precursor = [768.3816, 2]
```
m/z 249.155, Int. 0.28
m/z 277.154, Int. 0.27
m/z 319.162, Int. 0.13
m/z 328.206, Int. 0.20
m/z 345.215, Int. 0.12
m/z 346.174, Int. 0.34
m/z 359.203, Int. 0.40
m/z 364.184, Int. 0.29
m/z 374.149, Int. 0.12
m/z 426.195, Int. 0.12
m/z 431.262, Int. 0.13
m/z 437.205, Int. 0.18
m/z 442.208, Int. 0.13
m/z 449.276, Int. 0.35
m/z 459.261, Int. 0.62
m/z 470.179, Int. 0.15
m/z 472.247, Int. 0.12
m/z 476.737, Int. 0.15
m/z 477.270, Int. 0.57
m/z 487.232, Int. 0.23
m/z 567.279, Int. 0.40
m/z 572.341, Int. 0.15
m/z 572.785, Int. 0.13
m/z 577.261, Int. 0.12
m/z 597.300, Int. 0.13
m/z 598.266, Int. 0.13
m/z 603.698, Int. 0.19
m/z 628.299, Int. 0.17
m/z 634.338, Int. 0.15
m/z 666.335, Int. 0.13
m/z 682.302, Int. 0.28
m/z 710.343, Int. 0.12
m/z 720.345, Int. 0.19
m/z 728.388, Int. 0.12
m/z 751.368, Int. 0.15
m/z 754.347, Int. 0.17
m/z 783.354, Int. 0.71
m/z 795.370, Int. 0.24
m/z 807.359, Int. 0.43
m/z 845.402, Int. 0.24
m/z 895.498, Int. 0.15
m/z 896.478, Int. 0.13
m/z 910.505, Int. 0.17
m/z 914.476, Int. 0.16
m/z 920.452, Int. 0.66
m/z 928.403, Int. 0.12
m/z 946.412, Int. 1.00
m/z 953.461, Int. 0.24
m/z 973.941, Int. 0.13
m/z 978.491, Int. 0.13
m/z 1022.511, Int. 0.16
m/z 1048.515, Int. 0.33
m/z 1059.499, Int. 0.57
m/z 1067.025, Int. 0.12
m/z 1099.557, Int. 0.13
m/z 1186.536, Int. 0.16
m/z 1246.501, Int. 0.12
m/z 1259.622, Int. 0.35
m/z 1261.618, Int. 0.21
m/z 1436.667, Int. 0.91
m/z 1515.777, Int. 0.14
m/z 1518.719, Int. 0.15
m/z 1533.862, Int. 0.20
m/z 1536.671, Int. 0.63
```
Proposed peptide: YISLIYTN[+0.9840]YEAGK (99%)
Elemental formula: C72H106N14O23 | Intensity explained: 40% | Source protein: Glutathione S-transferase P (GSTP1, P09211) | Protein's organism: Homo sapiens | Precursor neutral mass: 1534.749 Da
Annotation:
```
m/z 249.155, Int. 0.28 <a2>
m/z 277.154, Int. 0.27 <b2>
m/z 319.162, Int. 0.13 <?>
m/z 328.206, Int. 0.20 <?>
m/z 345.215, Int. 0.12 <?>
m/z 346.174, Int. 0.34 <b3-18>
m/z 359.203, Int. 0.40 <?>
m/z 364.184, Int. 0.29 <b3>
m/z 374.149, Int. 0.12 <?>
m/z 426.195, Int. 0.12 <?>
m/z 431.262, Int. 0.13 <?>
m/z 437.205, Int. 0.18 <?>
m/z 442.208, Int. 0.13 <?>
m/z 449.276, Int. 0.35 <a4>
m/z 459.261, Int. 0.62 <b4-18>
m/z 470.179, Int. 0.15 <?>
m/z 472.247, Int. 0.12 <?>
m/z 476.737, Int. 0.15 <?>
m/z 477.270, Int. 0.57 <b4>
m/z 487.232, Int. 0.23 <?>
m/z 567.279, Int. 0.40 <y5>
m/z 572.341, Int. 0.15 <b5-18>
m/z 572.785, Int. 0.13 <?>
m/z 577.261, Int. 0.12 <?>
m/z 597.300, Int. 0.13 <?>
m/z 598.266, Int. 0.13 <?>
m/z 603.698, Int. 0.19 <?>
m/z 628.299, Int. 0.17 <?>
m/z 634.338, Int. 0.15 <?>
m/z 666.335, Int. 0.13 <?>
m/z 682.302, Int. 0.28 <y6>
m/z 710.343, Int. 0.12 <?>
m/z 720.345, Int. 0.19 <?>
m/z 728.388, Int. 0.12 <?>
m/z 751.368, Int. 0.15 <?>
m/z 754.347, Int. 0.17 <?>
m/z 783.354, Int. 0.71 <y7>
m/z 795.370, Int. 0.24 <?>
m/z 807.359, Int. 0.43 <?>
m/z 845.402, Int. 0.24 <?>
m/z 895.498, Int. 0.15 <?>
m/z 896.478, Int. 0.13 <?>
m/z 910.505, Int. 0.17 <?>
m/z 914.476, Int. 0.16 <?>
m/z 920.452, Int. 0.66 <?>
m/z 928.403, Int. 0.12 <y8-18>
m/z 946.412, Int. 1.00 <y8>
m/z 953.461, Int. 0.24 <?>
m/z 973.941, Int. 0.13 <?>
m/z 978.491, Int. 0.13 <?>
m/z 1022.511, Int. 0.16 <?>
m/z 1048.515, Int. 0.33 <?>
m/z 1059.499, Int. 0.57 <y9>
m/z 1067.025, Int. 0.12 <?>
m/z 1099.557, Int. 0.13 <?>
m/z 1186.536, Int. 0.16 <?>
m/z 1246.501, Int. 0.12 <?>
m/z 1259.622, Int. 0.35 <y11>
m/z 1261.618, Int. 0.21 <b10>
m/z 1436.667, Int. 0.91 <?>
m/z 1515.777, Int. 0.14 <?>
m/z 1518.719, Int. 0.15 <?>
m/z 1533.862, Int. 0.20 <?>
m/z 1536.671, Int. 0.63 <?>
```

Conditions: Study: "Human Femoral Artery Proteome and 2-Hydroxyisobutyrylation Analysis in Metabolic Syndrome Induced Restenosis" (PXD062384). Taxon: Homo sapiens. The protease here was trypsin. Instrument for these spectra: timsTOF Pro. The peak lists were processed by MaxQuant, which moves fragments of known charge to their 1+ m/z.